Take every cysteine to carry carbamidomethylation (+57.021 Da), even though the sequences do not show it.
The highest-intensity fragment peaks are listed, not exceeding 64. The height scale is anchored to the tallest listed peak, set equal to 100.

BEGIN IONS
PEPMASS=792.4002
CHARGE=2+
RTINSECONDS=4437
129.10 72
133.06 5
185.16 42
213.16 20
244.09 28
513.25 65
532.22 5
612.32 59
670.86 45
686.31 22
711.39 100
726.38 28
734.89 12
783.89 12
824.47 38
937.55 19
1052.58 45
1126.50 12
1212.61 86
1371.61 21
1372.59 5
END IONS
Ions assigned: 513.25 y5+, 612.32 y6+ +V, 711.39 y7+ +V, 824.47 y8+ +I, 937.55 y9+ +L, 1052.58 y10+ +D, 1212.61 y11+ +C, 670.86 y12++ +K, 734.89 y13++ +Q, 244.09 b2+ +DQ, 532.22 b4+ +KC, 726.38 y13-NH3++, 783.89 precursor-NH3++, 185.16 internal-IV-CO, 213.16 internal-IV
Sequence: DQKCDLIVVGSHGR
ID confidence: high, 99%
Other candidates: nothing close
Mods: only the fixed ones
Molecular formula: C65H110N22O22S
Theoretical neutral mass: 1582.7886 Da
Explained intensity: 81%
Cleavages seen: 9 of 13
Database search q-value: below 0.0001
From protein: Universal stress protein (PP_2132, Q88L05)
Protein positions: 102-115
Species: Pseudomonas putida
Measured neutral mass: 1582.786 Da
Stretches of unproven order: G10-R14

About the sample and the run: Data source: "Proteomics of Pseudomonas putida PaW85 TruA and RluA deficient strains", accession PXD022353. Organism(s): Pseudomonas putida KT2440. Conditions of this sample: strain: PaW85 (KT2440 isogenic); material: whole cells; genotype: rluA deletion; medium: M9 glucose + casamino acids; time: mid-log phase. The proteins had been digested by trypsin. Run on LTQ Orbitrap XL.